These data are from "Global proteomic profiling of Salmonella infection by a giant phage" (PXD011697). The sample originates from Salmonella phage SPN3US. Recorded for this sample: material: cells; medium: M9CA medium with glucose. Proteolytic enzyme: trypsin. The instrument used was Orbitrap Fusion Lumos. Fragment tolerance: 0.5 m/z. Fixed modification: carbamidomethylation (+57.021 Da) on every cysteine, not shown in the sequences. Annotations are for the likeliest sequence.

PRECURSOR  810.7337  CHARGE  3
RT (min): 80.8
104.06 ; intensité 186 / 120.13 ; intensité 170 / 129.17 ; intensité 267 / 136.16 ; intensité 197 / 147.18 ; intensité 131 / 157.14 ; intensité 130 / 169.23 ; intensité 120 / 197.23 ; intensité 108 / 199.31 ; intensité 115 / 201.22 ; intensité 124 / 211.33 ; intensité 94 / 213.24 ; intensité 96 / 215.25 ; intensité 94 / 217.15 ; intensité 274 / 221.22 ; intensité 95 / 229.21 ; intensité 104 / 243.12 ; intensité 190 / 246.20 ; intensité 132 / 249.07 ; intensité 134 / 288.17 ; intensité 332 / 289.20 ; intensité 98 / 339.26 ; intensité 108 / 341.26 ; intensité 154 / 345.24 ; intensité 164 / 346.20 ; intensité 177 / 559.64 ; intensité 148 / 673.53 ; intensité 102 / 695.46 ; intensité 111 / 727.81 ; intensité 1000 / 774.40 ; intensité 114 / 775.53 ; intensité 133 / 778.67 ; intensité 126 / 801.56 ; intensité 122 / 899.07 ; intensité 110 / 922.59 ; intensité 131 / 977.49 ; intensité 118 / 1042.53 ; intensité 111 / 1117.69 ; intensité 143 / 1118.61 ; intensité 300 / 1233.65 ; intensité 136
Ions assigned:
147.18,y1 +K
345.24,y3 +PT
977.49,y9
899.07,y16^2
249.07,b2 +M(ox)T
727.81,b13^2
129.17,y1-H2O
221.22,a2
288.17,b3-H2O or y5^2
120.13,F immonium
136.16,Y immonium
Sequence: M(ox)TGQTVLDIDAYEAANFTKPTK
Conf.: 0.90
Precursor error: +0.3 ppm; Share of listed intensity explained: 41%; Cleavages seen: 5 of 21; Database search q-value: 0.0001; Protein match: Uncharacterized protein (SPN3US_0065, G5DEF8); Observed mass: 2429.179 Da